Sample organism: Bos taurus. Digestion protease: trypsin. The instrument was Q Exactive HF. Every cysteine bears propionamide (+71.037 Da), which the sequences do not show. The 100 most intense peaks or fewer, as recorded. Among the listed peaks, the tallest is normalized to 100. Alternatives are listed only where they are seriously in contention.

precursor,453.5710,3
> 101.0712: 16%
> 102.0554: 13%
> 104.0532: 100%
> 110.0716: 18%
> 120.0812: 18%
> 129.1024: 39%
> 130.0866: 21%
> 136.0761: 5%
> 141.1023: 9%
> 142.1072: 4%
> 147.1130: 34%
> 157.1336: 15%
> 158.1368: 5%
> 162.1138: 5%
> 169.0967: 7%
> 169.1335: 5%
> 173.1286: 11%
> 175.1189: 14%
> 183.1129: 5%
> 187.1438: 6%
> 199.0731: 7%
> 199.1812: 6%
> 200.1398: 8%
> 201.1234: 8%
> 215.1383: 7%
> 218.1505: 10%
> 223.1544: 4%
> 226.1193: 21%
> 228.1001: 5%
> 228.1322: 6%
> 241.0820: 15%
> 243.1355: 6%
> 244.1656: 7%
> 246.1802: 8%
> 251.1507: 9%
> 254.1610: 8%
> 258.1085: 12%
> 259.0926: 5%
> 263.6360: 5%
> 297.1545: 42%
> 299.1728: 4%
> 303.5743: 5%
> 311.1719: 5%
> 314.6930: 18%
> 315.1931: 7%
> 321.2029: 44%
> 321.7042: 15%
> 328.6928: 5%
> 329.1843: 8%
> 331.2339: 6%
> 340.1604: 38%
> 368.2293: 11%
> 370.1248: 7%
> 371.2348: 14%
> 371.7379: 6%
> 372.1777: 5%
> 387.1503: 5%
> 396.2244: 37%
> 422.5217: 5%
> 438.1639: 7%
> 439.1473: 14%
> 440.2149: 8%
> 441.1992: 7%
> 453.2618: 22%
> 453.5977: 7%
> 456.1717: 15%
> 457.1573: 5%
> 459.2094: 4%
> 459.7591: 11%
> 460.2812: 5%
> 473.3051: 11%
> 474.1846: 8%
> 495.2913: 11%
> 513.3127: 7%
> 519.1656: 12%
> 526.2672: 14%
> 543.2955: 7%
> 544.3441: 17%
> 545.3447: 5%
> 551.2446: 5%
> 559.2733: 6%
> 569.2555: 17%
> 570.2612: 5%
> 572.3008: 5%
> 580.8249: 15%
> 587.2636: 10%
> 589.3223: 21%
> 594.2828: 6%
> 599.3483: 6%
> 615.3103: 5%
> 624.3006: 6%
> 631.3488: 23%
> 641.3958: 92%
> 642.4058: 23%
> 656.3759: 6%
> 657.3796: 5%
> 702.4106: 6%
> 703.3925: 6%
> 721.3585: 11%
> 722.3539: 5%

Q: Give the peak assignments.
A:
ion	m/z
y1	147.1130
y2	246.1802
y3^2	173.1286
y4	473.3051
y5	544.3441
y6	641.3958
y6^2	321.2029
b2	258.1085
b3	387.1503
b4	474.1846
b5	587.2636
y1-18	129.1024
y1-17	130.0866
b2-17	241.0820
b3-17	370.1248
b4-18	456.1717
b4-17	457.1573
b5-18	569.2555
a1	101.0712
a5	559.2733
int. PAQ	297.1545
int. AQV	299.1728
int. PAQV	396.2244
int. EESL	459.2094
int. PAQVV	495.2913
immonium E	102.0554
immonium M	104.0532
y6^2 isotope	321.7042
y5 isotope	545.3447
b5-18 isotope	570.2612

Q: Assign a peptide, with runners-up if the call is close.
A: QEESLMPAQVVK (0.99)

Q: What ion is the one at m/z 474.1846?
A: Ion b4 is the peak at m/z 474.1846: the first 4 residues (QEES), charge 1+.

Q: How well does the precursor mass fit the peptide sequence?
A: Since the calculated m/z is 453.5710, the error works out to 0.0 ppm.